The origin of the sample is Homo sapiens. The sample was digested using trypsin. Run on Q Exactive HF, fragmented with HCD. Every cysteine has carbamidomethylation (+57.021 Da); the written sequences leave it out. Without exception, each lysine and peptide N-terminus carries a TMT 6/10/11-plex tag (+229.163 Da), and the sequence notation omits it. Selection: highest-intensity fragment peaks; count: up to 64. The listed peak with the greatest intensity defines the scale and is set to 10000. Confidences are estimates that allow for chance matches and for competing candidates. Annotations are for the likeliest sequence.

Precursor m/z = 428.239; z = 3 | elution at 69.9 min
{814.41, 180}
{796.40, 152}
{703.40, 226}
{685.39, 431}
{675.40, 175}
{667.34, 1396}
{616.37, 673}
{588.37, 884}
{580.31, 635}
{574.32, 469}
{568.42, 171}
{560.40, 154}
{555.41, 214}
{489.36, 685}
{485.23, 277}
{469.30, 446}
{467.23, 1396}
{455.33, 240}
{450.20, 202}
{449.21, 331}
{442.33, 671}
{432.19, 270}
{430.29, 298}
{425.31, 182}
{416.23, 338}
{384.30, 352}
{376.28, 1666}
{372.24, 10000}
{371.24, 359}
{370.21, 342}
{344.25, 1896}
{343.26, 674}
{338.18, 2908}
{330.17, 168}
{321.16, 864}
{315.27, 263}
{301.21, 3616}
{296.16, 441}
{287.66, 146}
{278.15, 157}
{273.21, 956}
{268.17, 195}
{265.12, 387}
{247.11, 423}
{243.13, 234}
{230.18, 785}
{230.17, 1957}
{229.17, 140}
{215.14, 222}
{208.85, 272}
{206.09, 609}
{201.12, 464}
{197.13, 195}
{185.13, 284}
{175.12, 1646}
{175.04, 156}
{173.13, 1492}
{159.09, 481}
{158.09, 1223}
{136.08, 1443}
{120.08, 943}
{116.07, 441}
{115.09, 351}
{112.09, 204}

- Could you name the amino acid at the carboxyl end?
  Arginine (R)

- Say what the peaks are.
  175.12 is y(1) +R, 338.18 is y(2) +Y, 467.23 is y(3) +E, 580.31 is y(4) +L, 667.34 is y(5) +S, 814.41 is y(6) +F, 301.21 is b(1) +A, 372.24 is b(2) +A, 469.30 is b(3) +P, 616.37 is b(4) +F, 703.40 is b(5) +S, 158.09 is y(1)-NH3, 321.16 is y(2)-NH3, 449.21 is y(3)-H2O, 450.20 is y(3)-NH3, 796.40 is y(6)-H2O, 685.39 is b(5)-H2O, 273.21 is a(1), 344.25 is a(2), 588.37 is a(4), 675.40 is a(5), 173.13 is int(SL-CO), 201.12 is int(SL), 215.14 is int(LE-CO), 243.13 is int(LE), 330.17 is int(SLE), 112.09 is immonium R-NH3, 120.08 is immonium F, 136.08 is immonium Y, 230.17 is intact tag

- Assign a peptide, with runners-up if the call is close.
  AAPFSLEYR, probability 99%